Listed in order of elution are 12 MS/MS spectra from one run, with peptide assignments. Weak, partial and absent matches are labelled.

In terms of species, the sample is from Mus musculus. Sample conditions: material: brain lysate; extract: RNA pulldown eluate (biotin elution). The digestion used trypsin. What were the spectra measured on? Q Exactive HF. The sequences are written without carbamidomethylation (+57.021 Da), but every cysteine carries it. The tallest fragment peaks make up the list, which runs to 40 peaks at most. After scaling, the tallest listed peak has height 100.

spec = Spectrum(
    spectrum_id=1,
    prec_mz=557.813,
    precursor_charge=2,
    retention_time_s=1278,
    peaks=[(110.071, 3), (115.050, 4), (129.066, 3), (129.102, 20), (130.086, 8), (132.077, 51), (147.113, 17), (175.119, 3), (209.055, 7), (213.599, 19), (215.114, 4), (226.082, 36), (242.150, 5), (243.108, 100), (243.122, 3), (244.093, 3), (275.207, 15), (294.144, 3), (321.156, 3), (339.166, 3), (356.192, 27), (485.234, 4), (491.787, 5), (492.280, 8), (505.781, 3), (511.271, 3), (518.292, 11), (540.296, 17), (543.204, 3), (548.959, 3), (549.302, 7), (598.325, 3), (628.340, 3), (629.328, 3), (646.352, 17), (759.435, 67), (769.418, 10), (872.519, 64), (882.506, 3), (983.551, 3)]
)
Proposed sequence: NQILQNEKK (0.99)
Theoretical neutral mass: 1113.6142 Da
Cleavages seen: 6 of 8
Protein: Myosin-10 (Myh10, Q61879)
Order taken from the database: N1-Q2, N6-E7
Identified fragments: 129.102 y1-H2O, 130.086 y1-NH3, 147.113 y1, 215.114 a2, 226.082 b2-NH3, 242.150 int QI, 243.108 b2, 244.093 int NE, 275.207 y2, 339.166 b3-NH3, 356.192 b3, 485.234 int LQNE, 491.787 y8-H2O²⁺, 492.280 y8-NH3²⁺, 518.292 y4, 549.302 p-NH3²⁺, 628.340 y5-H2O, 629.328 y5-NH3, 646.352 y5, 759.435 y6, 872.519 y7, 983.551 y8-NH3

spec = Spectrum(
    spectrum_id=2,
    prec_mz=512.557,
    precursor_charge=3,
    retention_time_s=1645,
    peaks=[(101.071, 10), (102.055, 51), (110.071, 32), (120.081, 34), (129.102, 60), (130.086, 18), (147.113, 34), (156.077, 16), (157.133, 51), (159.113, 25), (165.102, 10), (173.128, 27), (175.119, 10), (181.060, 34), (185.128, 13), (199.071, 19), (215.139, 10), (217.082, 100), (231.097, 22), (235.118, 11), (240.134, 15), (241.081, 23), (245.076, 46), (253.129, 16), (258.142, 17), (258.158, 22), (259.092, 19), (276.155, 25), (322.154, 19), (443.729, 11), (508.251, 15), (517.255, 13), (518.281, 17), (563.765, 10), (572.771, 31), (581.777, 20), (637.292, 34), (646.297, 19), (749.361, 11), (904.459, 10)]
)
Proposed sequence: DEEEEEEKLEEK (0.99)
Theoretical neutral mass: 1534.6522 Da
Cleavages seen: 7 of 11
Protein: Calnexin (Canx, P35564)
Order taken from the database: D1-E2, E6-K8, L9-E10
Identified fragments: 102.055 immonium E, 129.102 y1-H2O, 130.086 y1-NH3, 147.113 y1, 217.082 a2, 231.097 int EE-CO, 241.081 int EE-H2O, 245.076 b2, 258.142 y2-H2O, 259.092 int EE, 276.155 y2, 443.729 y7-H2O²⁺, 508.251 y8-H2O²⁺, 517.255 y8²⁺, 518.281 y4, 572.771 y9-H2O²⁺, 581.777 y9²⁺, 637.292 y10-H2O²⁺, 646.297 y10²⁺, 904.459 y7

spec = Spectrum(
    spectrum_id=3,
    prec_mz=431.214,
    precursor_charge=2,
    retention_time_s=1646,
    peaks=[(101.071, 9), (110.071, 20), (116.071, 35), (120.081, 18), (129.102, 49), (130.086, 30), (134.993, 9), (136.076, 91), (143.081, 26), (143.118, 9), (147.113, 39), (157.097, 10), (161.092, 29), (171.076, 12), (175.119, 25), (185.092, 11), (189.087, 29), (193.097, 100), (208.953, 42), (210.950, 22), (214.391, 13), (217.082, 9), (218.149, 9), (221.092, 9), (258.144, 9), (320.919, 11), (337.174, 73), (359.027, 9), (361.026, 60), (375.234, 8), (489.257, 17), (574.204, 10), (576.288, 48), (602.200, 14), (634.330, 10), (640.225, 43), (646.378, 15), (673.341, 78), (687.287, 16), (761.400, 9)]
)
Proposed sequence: STPSWQR (0.90)
Theoretical neutral mass: 860.4141 Da
Cleavages seen: 4 of 6
Protein: Signal-induced proliferation-associated 1-like protein 1 (Sipa1l1, Q8C0T5)
Order taken from the database: S1-T2, W5-Q6
Identified fragments: 101.071 immonium Q, 161.092 a2, 171.076 b2-H2O, 175.119 y1, 189.087 b2, 258.144 a3, 337.174 y5²⁺, 489.257 y3, 576.288 y4, 673.341 y5

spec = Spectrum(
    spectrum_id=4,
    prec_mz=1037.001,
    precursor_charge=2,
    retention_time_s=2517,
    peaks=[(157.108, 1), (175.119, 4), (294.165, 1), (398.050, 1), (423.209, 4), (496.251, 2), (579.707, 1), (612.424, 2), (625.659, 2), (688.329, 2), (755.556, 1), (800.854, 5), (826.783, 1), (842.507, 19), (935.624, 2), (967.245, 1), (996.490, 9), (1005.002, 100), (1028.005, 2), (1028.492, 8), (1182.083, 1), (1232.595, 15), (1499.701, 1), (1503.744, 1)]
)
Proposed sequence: RHEM(+15.99)PPHIYAISESAYR (0.90)
Theoretical neutral mass: 2071.9898 Da
Cleavages seen: 5 of 16
Protein: Myosin-10 (Myh10, Q61879)
Order taken from the database: R1-H2, P5-E13, S14-Y16
Identified fragments: 157.108 y1-H2O, 175.119 y1, 294.165 b2, 423.209 b3, 496.251 y4, 1005.002 p-CH4SO²⁺, 1028.492 p-NH3²⁺, 1503.744 y13

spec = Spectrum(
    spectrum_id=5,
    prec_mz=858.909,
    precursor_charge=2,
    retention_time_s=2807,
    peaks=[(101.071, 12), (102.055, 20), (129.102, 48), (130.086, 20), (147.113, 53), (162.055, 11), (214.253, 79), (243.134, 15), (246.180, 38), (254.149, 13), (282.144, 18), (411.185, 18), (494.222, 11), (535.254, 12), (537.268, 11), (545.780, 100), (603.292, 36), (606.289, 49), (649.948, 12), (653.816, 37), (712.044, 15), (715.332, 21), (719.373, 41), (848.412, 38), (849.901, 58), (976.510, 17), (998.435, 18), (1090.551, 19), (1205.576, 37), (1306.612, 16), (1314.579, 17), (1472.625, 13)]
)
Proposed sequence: (-17.03)-QGLETDNKELACEVK (0.99)
Theoretical neutral mass: 1715.8036 Da
Cleavages seen: 11 of 14
Protein: Myosin-10 (Myh10, Q61879)
Order taken from the database: Q1-L3, C12-E13
Identified fragments: 101.071 immonium Q, 102.055 immonium E, 129.102 y1-H2O, 130.086 y1-NH3, 147.113 y1, 243.134 int LE, 246.180 y2, 254.149 a3, 282.144 b3, 411.185 b4, 494.222 b5-H2O, 535.254 y4, 537.268 y9-NH3²⁺, 545.780 y9²⁺, 603.292 y10²⁺, 606.289 y5, 653.816 y11²⁺, 719.373 y6, 848.412 y7, 849.901 p-H2O²⁺, 976.510 y8, 998.435 b9, 1090.551 y9, 1205.576 y10

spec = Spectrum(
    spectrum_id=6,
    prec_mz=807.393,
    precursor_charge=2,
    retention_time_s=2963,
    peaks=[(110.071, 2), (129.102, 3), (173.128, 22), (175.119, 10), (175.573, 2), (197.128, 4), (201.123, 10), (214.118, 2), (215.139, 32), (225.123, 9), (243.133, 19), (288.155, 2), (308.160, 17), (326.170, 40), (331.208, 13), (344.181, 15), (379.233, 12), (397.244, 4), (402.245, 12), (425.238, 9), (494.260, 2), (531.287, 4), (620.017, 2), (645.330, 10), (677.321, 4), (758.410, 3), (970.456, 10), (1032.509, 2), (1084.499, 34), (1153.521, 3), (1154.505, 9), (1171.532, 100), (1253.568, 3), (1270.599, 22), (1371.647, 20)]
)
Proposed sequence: ELTVDNSFEFEKR (0.90)
Theoretical neutral mass: 1612.7733 Da
Cleavages seen: 4 of 12
Order taken from the database: E1-L2, D5-K12
Identified fragments: 173.128 int TV-CO, 175.119 y1, 201.123 int TV, 215.139 a2, 225.123 b2-H2O, 243.133 b2, 326.170 b3-H2O, 344.181 b3, 425.238 b4-H2O, 677.321 y11-H2O²⁺, 1153.521 y9-H2O, 1154.505 y9-NH3, 1171.532 y9, 1253.568 y10-NH3, 1270.599 y10, 1371.647 y11

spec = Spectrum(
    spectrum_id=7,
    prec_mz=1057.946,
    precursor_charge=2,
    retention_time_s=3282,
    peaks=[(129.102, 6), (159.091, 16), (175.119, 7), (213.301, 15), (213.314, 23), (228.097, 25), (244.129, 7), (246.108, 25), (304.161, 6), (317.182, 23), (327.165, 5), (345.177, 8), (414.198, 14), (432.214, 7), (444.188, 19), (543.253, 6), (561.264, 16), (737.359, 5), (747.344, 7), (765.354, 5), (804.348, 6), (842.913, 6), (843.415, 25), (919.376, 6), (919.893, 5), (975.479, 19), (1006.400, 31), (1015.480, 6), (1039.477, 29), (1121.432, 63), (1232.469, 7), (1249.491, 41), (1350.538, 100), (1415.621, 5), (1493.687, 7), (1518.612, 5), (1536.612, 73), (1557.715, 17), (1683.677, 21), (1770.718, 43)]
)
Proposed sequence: STGVSFWTQDSDENEQER (0.99)
Theoretical neutral mass: 2113.8825 Da
Cleavages seen: 13 of 17
Protein: Protein phosphatase 1 regulatory subunit 12A (Ppp1r12a, Q9DBR7)
Order taken from the database: S1-G3, S5-F6, E13-N14
Identified fragments: 159.091 immonium W, 175.119 y1, 228.097 b3-H2O, 244.129 int GVS, 246.108 b3, 304.161 y2, 317.182 a4, 327.165 b4-H2O, 345.177 b4, 414.198 b5-H2O, 543.253 y4-H2O, 561.264 y4, 737.359 a7, 747.344 b7-H2O, 765.354 b7, 804.348 y6, 919.376 y7, 1006.400 y8, 1121.432 y9, 1232.469 y10-NH3, 1249.491 y10, 1350.538 y11, 1518.612 y12-H2O, 1536.612 y12, 1683.677 b15, 1770.718 y14

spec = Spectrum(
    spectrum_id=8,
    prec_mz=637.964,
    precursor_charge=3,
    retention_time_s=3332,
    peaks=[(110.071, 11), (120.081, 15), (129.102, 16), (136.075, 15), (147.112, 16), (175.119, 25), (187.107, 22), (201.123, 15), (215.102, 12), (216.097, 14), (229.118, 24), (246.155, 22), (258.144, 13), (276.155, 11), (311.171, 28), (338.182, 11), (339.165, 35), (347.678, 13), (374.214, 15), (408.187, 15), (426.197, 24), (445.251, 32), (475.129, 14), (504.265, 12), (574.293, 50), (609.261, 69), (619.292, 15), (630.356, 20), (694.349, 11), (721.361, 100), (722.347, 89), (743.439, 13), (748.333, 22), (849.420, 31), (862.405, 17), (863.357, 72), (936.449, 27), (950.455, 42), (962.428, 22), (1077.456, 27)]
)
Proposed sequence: LDHDGAILDVDEDDIEK (0.99)
Theoretical neutral mass: 1910.8745 Da
Cleavages seen: 11 of 16
Protein: Unconventional myosin-XVIIIa (Myo18a, Q9JMH9)
Order taken from the database: L1-D2, H3-A6, D14-I15
Identified fragments: 110.071 immonium H, 129.102 y1-H2O, 147.112 y1, 187.107 int DV-CO, 201.123 a2, 215.102 int DV, 229.118 b2, 258.144 y2-H2O, 276.155 y2, 338.182 a3, 475.129 int DEDD, 504.265 y4, 609.261 b6, 619.292 y5, 694.349 a7, 722.347 b7, 748.333 y6, 863.357 y7, 950.455 b9, 962.428 y8, 1077.456 y9

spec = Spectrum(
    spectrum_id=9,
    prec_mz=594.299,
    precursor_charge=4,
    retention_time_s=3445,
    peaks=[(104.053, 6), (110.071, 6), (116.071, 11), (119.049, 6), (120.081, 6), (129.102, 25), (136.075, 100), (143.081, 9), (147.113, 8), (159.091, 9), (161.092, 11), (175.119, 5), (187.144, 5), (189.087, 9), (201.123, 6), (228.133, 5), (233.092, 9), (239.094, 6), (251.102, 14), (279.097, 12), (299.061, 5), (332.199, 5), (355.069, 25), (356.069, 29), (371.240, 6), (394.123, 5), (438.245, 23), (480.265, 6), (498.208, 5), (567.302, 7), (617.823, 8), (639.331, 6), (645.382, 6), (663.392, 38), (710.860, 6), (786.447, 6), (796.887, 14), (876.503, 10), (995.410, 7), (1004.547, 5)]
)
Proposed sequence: YDDLKEEMTLM(+15.99)LNVPKPGHK (0.50); alternatively YDDLKEEM(+15.99)TLMLNVPKPGHK (0.40)
Too few site-determining ions to place the modification firmly.
Protein: Unconventional myosin-Va (Myo5a, Q99104)
Identified fragments, taking the likeliest candidate: 104.053 immonium M, 110.071 immonium H, 129.102 y1-H2O, 136.075 immonium Y, 147.113 y1, 228.133 int LN, 251.102 a2, 279.097 b2, 332.199 y6²⁺, 394.123 b3, 438.245 y4, 663.392 y6, 876.503 y8

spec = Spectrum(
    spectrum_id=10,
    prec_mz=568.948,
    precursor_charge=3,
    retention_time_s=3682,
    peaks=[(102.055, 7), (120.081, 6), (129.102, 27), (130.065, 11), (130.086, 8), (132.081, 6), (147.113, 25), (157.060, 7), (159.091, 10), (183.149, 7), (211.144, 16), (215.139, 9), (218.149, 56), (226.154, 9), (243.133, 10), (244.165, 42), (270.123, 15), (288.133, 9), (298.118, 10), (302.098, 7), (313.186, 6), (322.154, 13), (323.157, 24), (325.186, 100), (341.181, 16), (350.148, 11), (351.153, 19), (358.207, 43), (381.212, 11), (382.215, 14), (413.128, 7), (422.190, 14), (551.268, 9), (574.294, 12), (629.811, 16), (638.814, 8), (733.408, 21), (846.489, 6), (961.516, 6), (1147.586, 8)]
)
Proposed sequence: EWLEGEDLSEELKK (0.90)
Theoretical neutral mass: 1703.8254 Da
Cleavages seen: 6 of 13
Protein: Cytoskeleton-associated protein 5 (Ckap5, A2AGT5)
Order taken from the database: E1-L3, G5-E6, S9-K13
Identified fragments: 102.055 a1, 129.102 y1-H2O, 130.086 y1-NH3, 147.113 y1, 159.091 immonium W, 288.133 a2, 298.118 b2-H2O, 302.098 int GED, 574.294 y10²⁺, 629.811 y11-H2O²⁺, 638.814 y11²⁺, 733.408 y6, 846.489 y7, 961.516 y8, 1147.586 y10

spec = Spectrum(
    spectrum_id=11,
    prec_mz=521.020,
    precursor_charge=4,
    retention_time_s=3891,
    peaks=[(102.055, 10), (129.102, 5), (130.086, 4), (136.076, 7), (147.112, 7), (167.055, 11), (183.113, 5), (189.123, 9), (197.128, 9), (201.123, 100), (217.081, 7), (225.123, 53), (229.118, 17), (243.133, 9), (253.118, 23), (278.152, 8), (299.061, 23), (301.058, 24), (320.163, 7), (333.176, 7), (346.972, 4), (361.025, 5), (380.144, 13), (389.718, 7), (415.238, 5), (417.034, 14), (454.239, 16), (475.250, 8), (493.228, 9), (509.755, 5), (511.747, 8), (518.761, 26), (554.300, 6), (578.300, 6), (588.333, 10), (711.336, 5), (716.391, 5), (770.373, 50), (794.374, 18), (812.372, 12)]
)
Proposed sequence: QRHATALEELSEQLEQAK (0.90)
Theoretical neutral mass: 2080.0549 Da
Cleavages seen: 8 of 17
Protein: Myosin-10 (Myh10, Q61879)
Order taken from the database: Q1-A6, L10-E12, E15-A17
Identified fragments: 102.055 immonium E, 129.102 y1-H2O, 130.086 y1-NH3, 147.112 y1, 201.123 y2-NH3, 333.176 b6²⁺, 389.718 b7²⁺, 454.239 b8²⁺, 475.250 y4, 509.755 b9-H2O²⁺, 518.761 b9²⁺, 588.333 y5, 716.391 y6

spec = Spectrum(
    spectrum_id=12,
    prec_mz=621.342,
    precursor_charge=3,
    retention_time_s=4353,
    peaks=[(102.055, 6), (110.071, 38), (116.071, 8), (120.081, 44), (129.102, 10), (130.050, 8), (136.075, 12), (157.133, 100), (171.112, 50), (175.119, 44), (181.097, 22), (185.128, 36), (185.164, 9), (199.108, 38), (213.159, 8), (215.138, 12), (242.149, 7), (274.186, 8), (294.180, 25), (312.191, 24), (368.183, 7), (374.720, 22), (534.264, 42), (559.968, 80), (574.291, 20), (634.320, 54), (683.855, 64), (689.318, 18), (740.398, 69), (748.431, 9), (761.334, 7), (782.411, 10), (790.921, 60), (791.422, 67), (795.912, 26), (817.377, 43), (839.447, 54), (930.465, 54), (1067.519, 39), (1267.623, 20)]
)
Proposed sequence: ALPTLVSLHLQDNAVDR (0.99)
Theoretical neutral mass: 1861.0058 Da
Cleavages seen: 11 of 16
Protein: Chondroadherin-like protein (Chadl, E9Q7T7)
Order taken from the database: A1-L2, S7-L8, N13-D16
Identified fragments: 110.071 immonium H, 157.133 a2, 171.112 int AV, 175.119 y1, 181.097 int PT-H2O, 185.128 b2, 185.164 int LV-CO, 199.108 int PT, 213.159 int LV, 215.138 int TL, 242.149 int LQ, 294.180 int LPT-H2O, 312.191 int LPT, 534.264 y9²⁺, 559.968 y15³⁺, 574.291 y5, 634.320 y11²⁺, 683.855 y12²⁺, 689.318 y6, 740.398 y13²⁺, 782.411 y14-NH3²⁺, 790.921 y14²⁺, 791.422 y14²⁺+i, 817.377 y7, 839.447 y15²⁺, 930.465 y8, 1067.519 y9